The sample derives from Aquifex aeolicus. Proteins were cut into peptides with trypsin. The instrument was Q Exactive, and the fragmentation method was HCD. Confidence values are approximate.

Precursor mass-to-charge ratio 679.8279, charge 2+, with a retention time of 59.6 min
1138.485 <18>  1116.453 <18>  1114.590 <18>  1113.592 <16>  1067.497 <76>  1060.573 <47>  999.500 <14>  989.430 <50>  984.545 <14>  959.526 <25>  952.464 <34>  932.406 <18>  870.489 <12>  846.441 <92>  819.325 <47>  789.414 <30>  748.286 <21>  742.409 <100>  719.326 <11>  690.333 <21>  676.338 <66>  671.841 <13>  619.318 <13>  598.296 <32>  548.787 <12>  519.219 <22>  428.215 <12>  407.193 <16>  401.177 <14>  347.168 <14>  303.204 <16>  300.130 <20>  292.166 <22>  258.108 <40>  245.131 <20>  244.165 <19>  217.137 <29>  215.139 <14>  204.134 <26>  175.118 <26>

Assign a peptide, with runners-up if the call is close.
YKDYVEEEVGK (99%)

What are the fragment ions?
y2+ (204.134), b2+ (292.166), y3+ (303.204), b3+ (407.193), y10++ (598.296), y6+ (690.333), y8+ (952.464), y9+ (1067.497), b9-NH3+ (1138.485)
Likely also present: NGQTLGIGSGNVSR (2+, m/z 680.35): y1+ (175.118), b3+ (300.130), b4+ (401.177), y6+ (619.318), y7+ (676.338), y9+ (846.441), y10+ (959.526), y11+ (1060.573)